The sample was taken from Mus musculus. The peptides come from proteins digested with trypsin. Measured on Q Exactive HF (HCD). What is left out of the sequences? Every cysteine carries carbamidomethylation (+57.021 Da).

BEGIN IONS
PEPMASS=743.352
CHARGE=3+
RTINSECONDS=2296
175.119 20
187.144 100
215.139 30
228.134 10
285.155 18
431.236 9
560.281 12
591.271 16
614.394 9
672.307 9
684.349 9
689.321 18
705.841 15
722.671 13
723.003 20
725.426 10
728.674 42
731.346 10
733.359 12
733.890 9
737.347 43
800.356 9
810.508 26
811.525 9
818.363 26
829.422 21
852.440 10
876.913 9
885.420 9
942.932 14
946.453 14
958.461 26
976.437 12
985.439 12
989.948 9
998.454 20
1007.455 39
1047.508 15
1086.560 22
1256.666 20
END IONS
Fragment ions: 175.119 -> y1 +R; 431.236 -> y3 +QQ; 560.281 -> y4 +E; 689.321 -> y5 +E; 818.363 -> y6 +E; 946.453 -> y7 +K; 1047.508 -> y8 +T; 885.420 -> y14++; 942.932 -> y15++ +D; 1007.455 -> y16++ +E; 215.139 -> b2 +TL; 591.271 -> b10++; 705.841 -> b12++ +TK; 672.307 -> y5-NH3; 800.356 -> y6-H2O; 1256.666 -> y10-H2O; 876.913 -> y14-NH3++; 998.454 -> y16-H2O++; 187.144 -> a2; 737.347 -> precursor-H2O+++
Peptide: TLEDQLSEVKTKEEEQQR + a potassium ion in place of a proton (+37.956 Da) (site open) (prob. 90%)
Protein match: Myosin-4 (Myh4, Q5SX39) | Position in protein: 1255-1272 | Measured neutral mass: 2227.034 Da